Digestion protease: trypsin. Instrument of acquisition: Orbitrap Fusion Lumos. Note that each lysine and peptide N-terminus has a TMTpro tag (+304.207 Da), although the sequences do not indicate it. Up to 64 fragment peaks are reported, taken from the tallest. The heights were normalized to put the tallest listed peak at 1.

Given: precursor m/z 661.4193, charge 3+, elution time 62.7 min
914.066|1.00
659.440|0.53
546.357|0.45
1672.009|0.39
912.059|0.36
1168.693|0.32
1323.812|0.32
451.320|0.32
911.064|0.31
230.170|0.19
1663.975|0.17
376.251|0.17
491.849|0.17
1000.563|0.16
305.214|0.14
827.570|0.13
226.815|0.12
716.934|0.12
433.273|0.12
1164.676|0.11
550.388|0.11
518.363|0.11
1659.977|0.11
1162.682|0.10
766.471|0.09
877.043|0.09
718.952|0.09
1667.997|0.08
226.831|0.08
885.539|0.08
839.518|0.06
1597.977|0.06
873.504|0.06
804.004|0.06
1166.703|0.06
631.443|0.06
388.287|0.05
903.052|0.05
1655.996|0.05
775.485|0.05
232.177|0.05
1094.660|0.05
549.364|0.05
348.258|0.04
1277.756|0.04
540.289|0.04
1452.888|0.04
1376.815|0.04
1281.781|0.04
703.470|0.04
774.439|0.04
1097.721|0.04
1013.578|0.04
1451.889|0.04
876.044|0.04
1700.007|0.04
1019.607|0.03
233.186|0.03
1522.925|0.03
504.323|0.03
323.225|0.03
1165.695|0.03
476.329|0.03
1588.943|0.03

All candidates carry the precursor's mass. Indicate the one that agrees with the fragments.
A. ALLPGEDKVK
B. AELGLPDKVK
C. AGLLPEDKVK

C
Counting the matched b and y ions gives 11 for A, 11 for B and 16 for C.

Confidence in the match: 0.99
Ions assigned: 659.440 = b4, 546.357 = b3, 1323.812 = y6, 451.320 = y1, 376.251 = b1, 491.849 = y3++, 1000.563 = b7, 305.214 = intact tag, 716.934 = b8++, 433.273 = b2, 550.388 = y2, 518.363 = a3, 766.471 = b9++, 718.952 = y7++, 885.539 = b6, 873.504 = PEDKV internal, 804.004 = y9++, 631.443 = a4, 549.364 = y4++, 348.258 = a1, 1097.721 = y4